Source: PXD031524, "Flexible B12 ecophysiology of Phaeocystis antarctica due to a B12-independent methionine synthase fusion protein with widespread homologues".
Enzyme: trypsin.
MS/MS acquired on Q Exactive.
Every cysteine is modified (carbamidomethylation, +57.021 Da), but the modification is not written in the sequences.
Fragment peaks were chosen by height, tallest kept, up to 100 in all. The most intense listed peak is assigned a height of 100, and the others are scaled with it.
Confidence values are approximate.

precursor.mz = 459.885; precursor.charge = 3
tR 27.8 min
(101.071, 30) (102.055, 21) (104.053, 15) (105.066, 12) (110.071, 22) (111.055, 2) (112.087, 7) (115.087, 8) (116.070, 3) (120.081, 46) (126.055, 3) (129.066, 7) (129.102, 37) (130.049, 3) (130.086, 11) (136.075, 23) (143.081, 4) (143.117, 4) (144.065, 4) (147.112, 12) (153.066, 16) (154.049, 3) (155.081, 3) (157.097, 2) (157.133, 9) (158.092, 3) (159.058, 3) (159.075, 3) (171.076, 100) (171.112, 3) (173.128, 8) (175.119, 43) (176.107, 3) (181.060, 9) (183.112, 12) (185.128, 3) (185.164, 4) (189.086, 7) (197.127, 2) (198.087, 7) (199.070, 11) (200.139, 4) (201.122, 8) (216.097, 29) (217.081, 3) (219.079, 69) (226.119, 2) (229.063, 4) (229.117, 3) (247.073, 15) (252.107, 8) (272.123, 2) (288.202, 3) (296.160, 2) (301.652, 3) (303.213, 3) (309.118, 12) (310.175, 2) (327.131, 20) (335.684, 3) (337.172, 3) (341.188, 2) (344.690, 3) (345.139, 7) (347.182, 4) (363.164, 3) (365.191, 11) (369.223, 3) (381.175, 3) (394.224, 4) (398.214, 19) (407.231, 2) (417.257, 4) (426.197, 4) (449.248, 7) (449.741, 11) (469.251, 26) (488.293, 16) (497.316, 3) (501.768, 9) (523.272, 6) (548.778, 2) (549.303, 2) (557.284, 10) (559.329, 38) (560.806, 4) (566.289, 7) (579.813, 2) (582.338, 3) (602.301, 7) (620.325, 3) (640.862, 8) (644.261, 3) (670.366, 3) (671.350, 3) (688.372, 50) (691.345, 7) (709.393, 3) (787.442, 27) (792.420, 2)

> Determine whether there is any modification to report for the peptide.
No.

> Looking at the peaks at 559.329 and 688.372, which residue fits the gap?
The spacing of 129.043 matches glutamate (E), whose residue mass is 129.043.

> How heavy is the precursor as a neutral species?
1376.633 Da = 3 × (m/z − 1.00728).

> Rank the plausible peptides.
DMESQVEAANKR
Reliability: 0.99

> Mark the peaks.
y1 +R = 175.119, y2 +K = 303.213, y3 +N = 417.257, y4 +A = 488.293, y5 +A = 559.329, y6 +E = 688.372, y6^2+ = 344.690, y7 +V = 787.442, y7^2+ = 394.224, y9^2+ +SQ = 501.768, y10^2+ +E = 566.289, b2 +DM = 247.073, y1-NH3 = 158.092, y6-H2O = 670.366, y6-NH3 = 671.350, y6-H2O^2+ = 335.684, y8-H2O^2+ = 449.248, y8-NH3^2+ = 449.741, y10-H2O^2+ = 557.284, b2-H2O = 229.063, a2 = 219.079, internal EAA = 272.123, internal ESQ-H2O = 327.131, internal ESQ = 345.139, imm(Q) = 101.071, imm(E) = 102.055, imm(M) = 104.053, imm(R-NH3) = 112.087